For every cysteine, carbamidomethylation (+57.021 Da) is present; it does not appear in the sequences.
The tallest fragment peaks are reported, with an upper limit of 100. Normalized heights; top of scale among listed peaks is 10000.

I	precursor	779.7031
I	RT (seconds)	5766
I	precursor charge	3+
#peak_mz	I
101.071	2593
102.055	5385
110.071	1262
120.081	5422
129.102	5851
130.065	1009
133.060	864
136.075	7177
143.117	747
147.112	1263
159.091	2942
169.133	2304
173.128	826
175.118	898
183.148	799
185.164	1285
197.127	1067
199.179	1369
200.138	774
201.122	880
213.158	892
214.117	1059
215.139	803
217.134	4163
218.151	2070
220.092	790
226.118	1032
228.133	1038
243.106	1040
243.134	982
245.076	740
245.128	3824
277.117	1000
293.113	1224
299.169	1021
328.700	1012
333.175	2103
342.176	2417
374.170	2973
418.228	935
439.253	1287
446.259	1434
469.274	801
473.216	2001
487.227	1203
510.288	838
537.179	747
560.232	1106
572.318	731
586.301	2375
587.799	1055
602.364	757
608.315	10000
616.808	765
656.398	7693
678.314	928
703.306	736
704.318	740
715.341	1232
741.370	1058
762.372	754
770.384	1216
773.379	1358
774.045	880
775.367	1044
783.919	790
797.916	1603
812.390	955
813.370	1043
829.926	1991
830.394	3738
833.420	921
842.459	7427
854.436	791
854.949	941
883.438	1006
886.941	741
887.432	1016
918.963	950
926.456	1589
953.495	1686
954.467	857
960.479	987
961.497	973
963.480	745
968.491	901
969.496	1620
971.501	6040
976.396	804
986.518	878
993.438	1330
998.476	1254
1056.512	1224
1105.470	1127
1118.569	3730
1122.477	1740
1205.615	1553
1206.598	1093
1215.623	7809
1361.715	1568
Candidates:
1) VNQMIEDYEPFEGEPLLDAK (prob. 99%)
PTMs: none
Elemental formula: C104H157N23O36S
Error: -0.3 ppm
Matched intensity: 63%
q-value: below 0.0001
Observed mass: 2336.087 Da
Order not shown by the fragments: V1-N2, D7-Y8, G13-E14, P15-L16
Interpreted peaks: imm Q at 101.071 | imm E at 102.055 | imm F at 120.081 | y1-H2O at 129.102 | imm Y at 136.075 | y1 at 147.112 | y2-H2O at 200.138 | y2-NH3 at 201.122 | b2 at 214.117 | IE-CO internal at 215.139 | PF-CO internal at 217.134 | y2 at 218.151 | NQ internal at 243.106 | IE internal at 243.134 | ED internal at 245.076 | PF internal at 245.128 | FE internal at 277.117 | YE internal at 293.113 | y6^2 at 328.700 | y3 at 333.175 | b3 at 342.176 | MIE internal at 374.170 | PLLD internal at 439.253 | y4 at 446.259 | b4 at 473.216 | PLLDA internal at 510.288 | EDYE internal at 537.179 | PFEGE internal at 560.232 | b5 at 586.301 | y11^2 at 608.315 | y6 at 656.398 | b6 at 715.341 | y8 at 842.459 | y9-H2O at 953.495 | y9-NH3 at 954.467 | y9 at 971.501 | b8-NH3 at 976.396 | b8 at 993.438 | y10 at 1118.569 | b9 at 1122.477 | y11 at 1215.623

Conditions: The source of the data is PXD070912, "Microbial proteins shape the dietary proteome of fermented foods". Sample details: material: tempeh; extract: SDS lysate, S-Trap tryptic peptides. Cleavage enzyme: trypsin. Mass spectrometer Orbitrap Exploris 480, fragmentation HCD.